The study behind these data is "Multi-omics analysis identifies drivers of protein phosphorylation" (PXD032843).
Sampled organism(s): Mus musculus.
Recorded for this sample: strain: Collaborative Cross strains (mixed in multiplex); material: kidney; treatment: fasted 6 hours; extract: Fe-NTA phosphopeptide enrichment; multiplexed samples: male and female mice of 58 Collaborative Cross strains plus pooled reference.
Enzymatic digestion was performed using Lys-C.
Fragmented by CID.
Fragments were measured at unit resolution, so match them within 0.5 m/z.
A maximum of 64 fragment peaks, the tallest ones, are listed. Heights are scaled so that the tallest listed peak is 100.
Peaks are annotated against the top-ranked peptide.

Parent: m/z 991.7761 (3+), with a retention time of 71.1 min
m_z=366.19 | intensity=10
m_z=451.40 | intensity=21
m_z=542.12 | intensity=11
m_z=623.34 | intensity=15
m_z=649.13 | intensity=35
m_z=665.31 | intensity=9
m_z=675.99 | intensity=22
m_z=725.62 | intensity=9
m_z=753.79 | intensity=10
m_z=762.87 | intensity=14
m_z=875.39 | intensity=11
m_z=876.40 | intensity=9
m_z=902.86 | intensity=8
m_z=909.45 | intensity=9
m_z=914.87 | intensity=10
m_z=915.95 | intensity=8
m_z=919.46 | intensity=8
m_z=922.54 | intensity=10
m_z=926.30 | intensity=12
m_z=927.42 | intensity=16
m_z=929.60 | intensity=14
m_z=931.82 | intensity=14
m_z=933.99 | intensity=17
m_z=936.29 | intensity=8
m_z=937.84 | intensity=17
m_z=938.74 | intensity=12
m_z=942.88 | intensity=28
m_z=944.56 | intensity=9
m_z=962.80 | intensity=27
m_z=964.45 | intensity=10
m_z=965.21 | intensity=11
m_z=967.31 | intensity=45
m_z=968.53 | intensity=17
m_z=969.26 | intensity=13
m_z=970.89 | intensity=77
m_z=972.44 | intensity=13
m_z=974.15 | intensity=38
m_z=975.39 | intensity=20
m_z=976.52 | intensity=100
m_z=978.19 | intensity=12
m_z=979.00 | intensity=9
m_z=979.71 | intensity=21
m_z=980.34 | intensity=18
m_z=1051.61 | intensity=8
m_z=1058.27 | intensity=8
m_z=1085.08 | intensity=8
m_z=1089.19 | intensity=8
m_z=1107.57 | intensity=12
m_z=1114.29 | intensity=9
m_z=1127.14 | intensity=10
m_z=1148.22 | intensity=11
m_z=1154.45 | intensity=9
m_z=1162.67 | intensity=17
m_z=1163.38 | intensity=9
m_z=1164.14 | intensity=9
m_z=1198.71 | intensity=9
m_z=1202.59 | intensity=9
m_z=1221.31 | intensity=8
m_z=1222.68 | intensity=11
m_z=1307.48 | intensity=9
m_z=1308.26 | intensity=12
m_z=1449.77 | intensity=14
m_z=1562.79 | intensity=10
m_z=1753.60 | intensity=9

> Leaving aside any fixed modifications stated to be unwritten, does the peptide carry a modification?
Affirmative: a TMTpro tag on the N-terminus, oxidation on M13, phosphorylation on S14 and a TMTpro tag on K20.

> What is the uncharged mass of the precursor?
2972.306 Da, obtained as 3 × (m/z − 1.00728).

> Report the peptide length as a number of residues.
Residue count: 20.

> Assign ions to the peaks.
451.40: y1
623.34: y3
649.13: b3 or y8 2+
725.62: b10 2+
762.87: y10 2+
875.39: b5
933.99: y13 2+
964.45: y6-H2O
976.52: b6
1051.61: y7-H3PO4
1107.57: b7
1114.29: y17-H3PO4 2+ or y16 2+
1127.14: b17-H3PO4 2+
1163.38: y17 2+ or y18-H3PO4 2+
1449.77: b10
1562.79: b11

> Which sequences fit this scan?
[TMTpro]-MNVPETMNEVLDM[Oxidation]S[Phospho]DDEGDK[TMTpro] (confidence 99%)